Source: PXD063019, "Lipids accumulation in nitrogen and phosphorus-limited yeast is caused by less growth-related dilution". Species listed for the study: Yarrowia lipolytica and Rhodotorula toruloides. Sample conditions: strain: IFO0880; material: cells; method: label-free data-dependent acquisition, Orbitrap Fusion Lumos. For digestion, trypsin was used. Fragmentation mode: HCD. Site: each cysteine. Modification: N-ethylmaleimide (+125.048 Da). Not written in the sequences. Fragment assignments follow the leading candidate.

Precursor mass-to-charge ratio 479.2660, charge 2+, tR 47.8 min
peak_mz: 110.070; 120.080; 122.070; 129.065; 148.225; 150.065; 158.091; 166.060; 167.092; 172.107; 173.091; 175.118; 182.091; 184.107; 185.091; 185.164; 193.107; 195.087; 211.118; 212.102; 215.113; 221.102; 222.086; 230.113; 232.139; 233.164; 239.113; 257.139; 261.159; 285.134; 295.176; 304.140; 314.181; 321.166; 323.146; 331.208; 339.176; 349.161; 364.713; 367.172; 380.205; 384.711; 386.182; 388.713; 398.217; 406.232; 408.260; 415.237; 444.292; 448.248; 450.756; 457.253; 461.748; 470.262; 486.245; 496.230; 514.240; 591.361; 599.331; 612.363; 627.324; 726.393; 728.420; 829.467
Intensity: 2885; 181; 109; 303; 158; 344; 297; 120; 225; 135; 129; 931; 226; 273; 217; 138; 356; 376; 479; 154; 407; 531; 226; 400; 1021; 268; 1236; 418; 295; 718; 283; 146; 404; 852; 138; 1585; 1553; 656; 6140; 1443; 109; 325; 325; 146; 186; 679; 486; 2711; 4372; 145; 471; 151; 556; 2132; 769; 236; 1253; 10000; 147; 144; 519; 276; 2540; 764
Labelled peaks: 175.118 y1, 232.139 y2, 331.208 y3, 444.292 y4, 591.361 y5, 728.420 y6, 364.713 y6++, 829.467 y7, 415.237 y7++, 450.756 y8++, 129.065 b2, 230.113 b3, 367.172 b4, 514.240 b5, 627.324 b6, 726.393 b7, 158.091 y1-NH3, 215.113 y2-NH3, 314.181 y3-NH3, 406.232 y7-H2O++, 212.102 b3-H2O, 349.161 b4-H2O, 496.230 b5-H2O, 339.176 a4, 486.245 a5, 599.331 a6, 470.262 p-H2O++, 173.091 internal AT, 211.118 internal TH-CO, 221.102 internal TH-H2O, 233.164 internal FI-CO, 239.113 internal TH, 257.139 internal HF-CO, 261.159 internal FI, 285.134 internal HF, 386.182 internal THF, 398.217 internal HFI, 110.070 H immonium, 120.080 F immonium
ID: GATHFIVGR (0.99)
Modified residues: none
Molecular formula: C43H68N14O11
Calculated mass: 956.5192 Da
Precursor mass error: -1.8 ppm
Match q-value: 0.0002
Termini: one end was not made by the enzyme
Stretches of unproven order: none